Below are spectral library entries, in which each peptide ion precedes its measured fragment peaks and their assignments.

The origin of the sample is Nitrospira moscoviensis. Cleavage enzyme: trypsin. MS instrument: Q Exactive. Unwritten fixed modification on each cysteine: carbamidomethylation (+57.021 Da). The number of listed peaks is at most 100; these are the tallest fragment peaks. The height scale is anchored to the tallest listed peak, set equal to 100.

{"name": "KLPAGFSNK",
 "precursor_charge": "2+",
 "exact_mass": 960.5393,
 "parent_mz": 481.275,
 "peak_list": [[70.066, 10, "P immonium"], [72.516, 4], [72.523, 18], [72.527, 13], [84.081, 37, "K-17 immonium"], [86.097, 15, "L/I immonium"], [101.108, 5, "a1"], [110.071, 8], [117.590, 4], [120.081, 5, "F immonium"], [129.102, 100, "y1-18"], [130.085, 7, "y1-17"], [136.074, 5], [147.111, 6, "y1"], [153.590, 4], [157.447, 4], [159.092, 5], [189.671, 4], [196.489, 4], [197.164, 6], [197.292, 5], [224.175, 8, "b2-18"], [226.118, 8, "PAG internal"], [291.578, 4], [301.026, 5], [342.704, 6], [348.186, 6, "y3"], [360.685, 13, "y7(2+)"], [439.857, 5], [470.367, 4], [528.372, 4], [552.275, 6, "y5"], [720.363, 21, "y7"], [836.250, 5]]}
Reliability: 99%

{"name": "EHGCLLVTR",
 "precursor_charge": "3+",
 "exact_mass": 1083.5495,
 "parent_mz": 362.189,
 "peak_list": [[84.045, 2, "E-18 immonium"], [84.081, 15], [85.101, 2], [86.097, 100, "L/I immonium"], [100.021, 2], [104.053, 3], [110.071, 6, "H immonium"], [112.087, 3, "R-17 immonium"], [113.071, 46], [115.086, 5], [116.016, 2], [116.070, 3], [120.081, 2], [129.102, 17], [130.065, 2], [130.086, 6], [130.097, 1], [136.075, 14], [141.066, 1], [142.097, 2], [143.081, 5], [143.117, 3], [144.076, 2], [147.112, 14], [158.092, 7, "y1-17"], [159.112, 2], [161.074, 20], [171.112, 4], [173.128, 2], [175.118, 41, "y1"], [183.112, 2], [185.164, 4], [188.092, 2], [189.068, 12], [200.139, 3], [201.122, 3], [203.120, 2], [204.076, 4], [213.159, 2], [214.119, 1], [218.149, 12], [219.581, 2], [221.103, 2], [228.586, 2], [235.143, 7], [238.118, 2], [242.149, 4], [242.185, 1], [249.097, 7, "b2-18"], [251.046, 15], [256.092, 3], [257.159, 6], [259.139, 7, "y2-17"], [262.617, 4], [263.139, 5], [267.107, 10, "b2"], [274.102, 3], [274.186, 7], [275.112, 3], [276.165, 14, "y2"], [276.615, 1], [278.178, 1], [285.127, 5], [289.185, 9], [306.118, 6, "b3-18"], [313.186, 1], [323.144, 2], [324.127, 4, "b3"], [335.170, 1], [357.218, 2], [358.208, 2, "y3-17"], [360.223, 16], [375.137, 3], [375.233, 38, "y3"], [383.111, 2], [387.185, 2], [393.149, 2], [402.198, 2], [403.171, 2], [405.226, 3], [412.180, 2], [420.223, 2], [421.184, 6], [430.192, 3], [437.249, 22], [438.154, 6], [456.163, 4, "a4"], [459.292, 6], [466.148, 7, "b4-18"], [484.158, 10, "b4"], [487.287, 1], [488.315, 9, "y4"], [497.269, 1], [506.234, 3], [515.280, 7], [520.256, 2], [536.317, 29], [569.250, 2, "a5"], [597.243, 4, "b5"], [628.363, 3]]}
Reliability: 99%

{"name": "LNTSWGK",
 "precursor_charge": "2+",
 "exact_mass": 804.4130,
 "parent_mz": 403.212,
 "peak_list": [[72.335, 2], [74.060, 1, "T immonium"], [84.081, 5, "K-17 immonium"], [86.097, 100, "L/I immonium"], [87.055, 1, "N immonium"], [129.102, 6, "y1-18"], [130.065, 5], [130.086, 2, "y1-17"], [141.101, 2], [147.112, 5, "y1"], [159.091, 11, "W immonium"], [183.112, 9], [186.123, 3, "y2-18"], [194.080, 1], [200.138, 3, "a2"], [204.133, 14, "y2"], [211.107, 6, "b2-17"], [216.097, 5, "NT internal"], [225.042, 1], [228.133, 6, "b2"], [239.094, 1], [246.123, 1], [267.107, 1], [285.118, 2], [315.155, 1], [357.153, 1], [390.211, 11, "y3"], [477.243, 5, "y4"], [578.290, 7, "y5"], [674.318, 1, "y6-18"], [675.308, 4, "y6-17"], [692.334, 4, "y6"]]}
Reliability: 99%

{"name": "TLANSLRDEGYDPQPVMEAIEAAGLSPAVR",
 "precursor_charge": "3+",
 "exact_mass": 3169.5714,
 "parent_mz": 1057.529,
 "peak_list": [[226.118, 43, "PQ internal"], [226.154, 7], [227.102, 20], [228.133, 6], [244.164, 14], [256.128, 5, "SPA internal"], [258.106, 5], [261.089, 15, "ME internal"], [261.119, 6], [311.170, 10], [312.156, 6], [328.169, 13, "PVM internal"], [332.127, 16, "MEA internal"], [339.166, 6], [341.144, 8, "DPQ internal"], [355.159, 7], [357.176, 7], [362.173, 5], [390.164, 21], [408.188, 5], [422.240, 9, "PQPV internal"], [425.248, 11, "y4-17"], [442.276, 52, "y4"], [457.210, 17, "PVME internal"], [470.367, 7], [502.232, 5], [528.247, 24, "PVMEA internal"], [529.310, 42, "y5"], [545.249, 6], [586.279, 5], [641.330, 8, "PVMEAI internal"], [642.397, 14, "y6"], [668.320, 7, "b12(2+)"], [682.327, 6], [688.373, 15], [699.413, 81, "y7"], [753.348, 12], [754.363, 5], [770.454, 52, "y8"], [800.397, 6], [802.384, 10], [803.377, 5], [829.394, 8, "b15(2+)"], [841.490, 42, "y9"], [865.441, 5], [871.460, 8, "b8"], [883.379, 6], [890.442, 5], [896.460, 6], [908.459, 10], [931.464, 6], [932.452, 6], [944.442, 6, "b17(2+)"], [951.436, 6], [952.542, 8], [953.512, 5, "y10-17"], [970.527, 60, "y10"], [977.507, 5], [981.462, 14], [988.462, 5], [1000.511, 15, "b9"], [1002.466, 10], [1040.526, 6], [1041.524, 6], [1044.992, 5], [1046.496, 17], [1048.513, 12, "y20-18(2+)"], [1050.475, 11], [1068.516, 6], [1070.543, 5], [1080.518, 8], [1083.613, 29, "y11"], [1115.548, 8], [1118.531, 6], [1121.495, 14], [1143.573, 5], [1154.654, 25, "y12"], [1168.090, 5], [1174.594, 7], [1192.595, 7, "a11"], [1194.581, 9], [1195.559, 12], [1196.538, 11], [1220.587, 22, "b11"], [1283.688, 16, "y13"], [1318.594, 6, "b12-17"], [1319.604, 7, "b12-17+i"], [1335.614, 100, "b12"], [1337.592, 18], [1396.663, 7], [1414.727, 20, "y14"], [1462.659, 6], [1520.753, 6], [1532.714, 17], [1549.741, 6], [1560.722, 48, "b14"], [1610.862, 26, "y16"], [1611.842, 22], [1790.905, 7], [1791.888, 10]]}
Reliability: 99%

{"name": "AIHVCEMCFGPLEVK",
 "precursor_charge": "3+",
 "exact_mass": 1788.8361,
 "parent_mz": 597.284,
 "peak_list": [[127.086, 18, "GP-28 internal"], [129.102, 29, "y1-18"], [130.064, 6], [130.086, 23, "y1-17"], [133.042, 96, "C(cam) immonium"], [136.075, 8], [147.112, 39, "y1"], [149.073, 7], [155.081, 25, "GP internal"], [157.132, 7, "a2"], [159.091, 5], [167.080, 4], [173.091, 4], [175.118, 8], [177.101, 6, "FG-28 internal"], [183.149, 33, "PL-28 internal"], [185.091, 11], [201.122, 5], [205.096, 5, "FG internal"], [209.141, 8, "HV-28 internal"], [211.143, 24, "PL internal"], [213.086, 4], [226.154, 6], [228.169, 9, "y2-18"], [237.133, 15, "HV internal"], [240.169, 11], [243.133, 7, "LE internal"], [244.164, 14], [246.180, 50, "y2"], [250.153, 4], [251.149, 5, "IH internal"], [263.084, 5], [268.164, 20, "GPL internal"], [277.149, 5], [280.110, 16, "CF-28 internal"], [288.144, 4], [290.079, 6, "CE internal"], [293.182, 22, "y5(2+)"], [296.159, 7], [301.156, 4], [302.147, 8, "FGP internal"], [304.176, 15, "b3-18"], [308.107, 5, "CF internal"], [322.186, 91, "b3"], [334.177, 5], [340.185, 47, "PLE internal"], [341.669, 11], [350.218, 4, "IHV internal"], [355.666, 16, "b6(2+)"], [357.211, 36, "y3-18"], [360.202, 6], [365.126, 8, "CFG internal"], [369.211, 11], [374.182, 15], [374.678, 13], [375.223, 23, "y3"], [379.197, 4], [383.187, 14], [387.237, 6], [389.149, 6, "VCE internal"], [393.258, 12, "a4"], [397.207, 30, "GPLE internal"], [421.253, 50, "b4"], [439.254, 16, "PLEV internal"], [450.270, 5], [451.254, 4], [468.281, 12], [478.268, 5], [488.306, 15, "y4"], [490.277, 6], [496.277, 10], [513.274, 6], [516.282, 7], [526.201, 12], [539.310, 8], [544.276, 11], [553.290, 10, "a5"], [581.282, 33, "b5"], [585.358, 55, "y5"], [619.317, 18], [642.380, 100, "y6"], [657.244, 8], [682.329, 14, "a6"], [710.326, 95, "b6"], [726.269, 5], [728.285, 5], [737.389, 5], [765.367, 6], [779.349, 5], [789.446, 67, "y7"], [813.369, 11, "b14-18(2+)"], [823.360, 5, "b7-18"], [834.444, 6], [841.363, 40, "b7"], [858.393, 6], [910.385, 18], [949.472, 20, "y8"], [973.406, 4, "a8"], [1001.394, 14, "b8"], [1205.479, 5, "b10"]]}
Reliability: 99%